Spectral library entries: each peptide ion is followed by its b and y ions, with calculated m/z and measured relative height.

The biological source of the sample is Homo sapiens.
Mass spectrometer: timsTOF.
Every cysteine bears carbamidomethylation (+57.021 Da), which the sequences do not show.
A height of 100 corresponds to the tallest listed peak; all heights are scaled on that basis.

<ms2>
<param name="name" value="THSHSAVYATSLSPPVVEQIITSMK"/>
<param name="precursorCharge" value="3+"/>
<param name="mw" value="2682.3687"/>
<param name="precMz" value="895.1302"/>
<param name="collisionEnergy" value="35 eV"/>
<mz_values>365.185 528.249 571.765 621.274 622.850 671.376 671.823 714.892 720.342 720.349 771.434 883.406 949.502 954.443 982.524 1048.571 1109.579 1255.607 1341.745 1342.639 1428.777</mz_values>
<intensity_values>37 63 71 27 49 100 62 47 43 42 20 22 34 14 43 28 29 23 34 52 16</intensity_values>
<assignment>"y3" "b10^2+" "b11^2+" "b6" "y11^2+" "y12^2+" "b13^2+" "y13^2+" "b7" "b14^2+" "y14^2+" "b8" "y8" "b9" "y18^2+" "y9" "b21^2+" "b12" "y12" "b13" "y13"</assignment>
</ms2>

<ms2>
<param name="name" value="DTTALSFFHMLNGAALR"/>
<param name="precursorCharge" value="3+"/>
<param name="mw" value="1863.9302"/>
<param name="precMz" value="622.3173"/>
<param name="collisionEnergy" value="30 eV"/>
<mz_values>389.167 423.237 430.277 487.299 491.766 565.300 601.342 638.835 682.351 714.426 738.893 774.411 824.935 845.466 982.525 1129.594</mz_values>
<intensity_values>32 41 31 22 41 100 20 52 55 36 86 97 47 9 18 13</intensity_values>
<assignment>"b4" "y8^2+" "y4" "y5" "y9^2+" "y10^2+" "y6" "y11^2+" "y12^2+" "y7" "y13^2+" "y14^2+" "y15^2+" "y8" "y9" "y10"</assignment>
</ms2>

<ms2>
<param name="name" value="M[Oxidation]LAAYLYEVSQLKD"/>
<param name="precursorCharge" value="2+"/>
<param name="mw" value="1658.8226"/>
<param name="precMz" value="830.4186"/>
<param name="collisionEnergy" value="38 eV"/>
<mz_values>261.127 262.140 332.164 375.224 403.201 503.282 566.264 590.314 679.348 689.383 818.425 842.412 971.454 981.489 1070.523 1094.573 1157.555 1257.636 1328.673 1399.710</mz_values>
<intensity_values>66 26 43 71 32 46 42 49 46 73 47 48 69 100 33 69 35 44 48 70</intensity_values>
<assignment>"b2" "y2" "b3" "y3" "b4" "y4" "b5" "y5" "b6" "y6" "y7" "b7" "b8" "y8" "b9" "y9" "b10" "y10" "y11" "y12"</assignment>
</ms2>